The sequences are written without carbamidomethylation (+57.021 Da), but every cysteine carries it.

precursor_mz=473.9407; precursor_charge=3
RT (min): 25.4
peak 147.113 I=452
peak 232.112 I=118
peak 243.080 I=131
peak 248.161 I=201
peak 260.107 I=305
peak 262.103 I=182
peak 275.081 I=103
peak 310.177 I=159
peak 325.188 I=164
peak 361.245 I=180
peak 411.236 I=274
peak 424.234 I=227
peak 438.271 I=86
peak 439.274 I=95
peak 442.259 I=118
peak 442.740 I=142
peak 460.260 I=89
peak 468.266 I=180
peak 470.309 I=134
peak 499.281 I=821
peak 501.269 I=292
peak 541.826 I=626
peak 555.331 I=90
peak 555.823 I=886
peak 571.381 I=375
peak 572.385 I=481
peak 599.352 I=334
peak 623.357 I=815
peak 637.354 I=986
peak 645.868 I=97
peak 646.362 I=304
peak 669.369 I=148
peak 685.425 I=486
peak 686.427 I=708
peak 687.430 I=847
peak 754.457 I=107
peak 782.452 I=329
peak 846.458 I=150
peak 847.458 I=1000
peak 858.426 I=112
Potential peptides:
  RLSLEQRNLYK: 99%
Modified residues: none; Theoretical neutral mass: 1418.7994 Da; Mass error: +0.6 ppm; Protein: Zinc finger protein 589 (ZNF589, Q86UQ0); Protein's organism: Homo sapiens; Residues the ladder does not order: R1-L4, Q6-R7
Assignments: y1 at 147.113 | y2 at 310.177 | y6++ at 411.236 | b7++ at 442.259 | p-NH3+++ at 468.266 | b4 at 470.309 | b8++ at 499.281 | b9++ at 555.823 | b5 at 599.352 | y10-H2O++ at 623.357 | b10++ at 637.354

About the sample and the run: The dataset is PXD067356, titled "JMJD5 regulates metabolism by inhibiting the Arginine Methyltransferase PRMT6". The study covers Homo sapiens and Mus musculus. The study asks how the dioxygenase JMJD5 acts on its targets and identifies arginine hydroxylation of ISY1, which then inhibits PRMT6. These runs analyse ISY1 in the presence of wild-type or catalytically dead JMJD5, in triplicate, presumably to detect the JMJD5-dependent hydroxylation. Experimental condition: genotype: JMJD5 wild type. Digestion: trypsin. Mass spectrometer: Orbitrap Fusion Lumos. Fragmentation method: HCD.